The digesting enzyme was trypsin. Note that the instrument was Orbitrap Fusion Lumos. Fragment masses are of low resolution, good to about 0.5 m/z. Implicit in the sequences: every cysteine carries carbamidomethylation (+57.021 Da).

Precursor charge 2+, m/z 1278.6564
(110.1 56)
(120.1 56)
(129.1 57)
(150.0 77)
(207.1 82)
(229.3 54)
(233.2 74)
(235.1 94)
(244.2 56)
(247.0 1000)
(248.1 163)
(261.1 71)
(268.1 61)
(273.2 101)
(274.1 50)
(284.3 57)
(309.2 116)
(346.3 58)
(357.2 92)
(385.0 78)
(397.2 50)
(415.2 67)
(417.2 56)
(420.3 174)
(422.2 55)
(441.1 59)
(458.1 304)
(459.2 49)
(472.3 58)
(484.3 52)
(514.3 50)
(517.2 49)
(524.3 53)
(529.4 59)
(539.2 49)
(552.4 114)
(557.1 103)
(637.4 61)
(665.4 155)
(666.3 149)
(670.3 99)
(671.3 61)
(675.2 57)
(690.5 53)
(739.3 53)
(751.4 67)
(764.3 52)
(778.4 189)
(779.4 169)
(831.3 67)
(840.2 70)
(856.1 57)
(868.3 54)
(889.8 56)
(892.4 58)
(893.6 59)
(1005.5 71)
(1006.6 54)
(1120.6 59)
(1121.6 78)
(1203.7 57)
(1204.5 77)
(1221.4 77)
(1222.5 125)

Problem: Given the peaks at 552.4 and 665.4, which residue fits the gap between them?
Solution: Peak-to-peak difference 113.0; matches leucine or isoleucine (L/I), residue mass 113.1.

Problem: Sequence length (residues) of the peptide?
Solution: Number of residues: 25.

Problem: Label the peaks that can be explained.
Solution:
ion	m/z
y1 +M	150.0
y2 +P	247.0
b5	552.4
b6 +L	665.4
b7 +L	778.4
b9 +GG	892.4
b10 +L	1005.5
b11 +D	1120.6
y3-18	357.2
b3-18	284.3
b4-18	397.2
b12-18	1203.7
a5	524.3
a6	637.4
Imm-H	110.1
Imm-F	120.1
b10 isotope	1006.6

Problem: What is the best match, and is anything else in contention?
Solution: STLLHLLGGLDTPTSGDVIFSGQPM, confident

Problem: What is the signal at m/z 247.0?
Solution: The signal at m/z 247.0 corresponds to y2, namely the last 2 residues (PM), charge 1+.

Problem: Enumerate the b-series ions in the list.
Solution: b5, b6, b7, b9, b10 and b11.

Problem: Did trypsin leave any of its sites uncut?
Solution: No missed sites.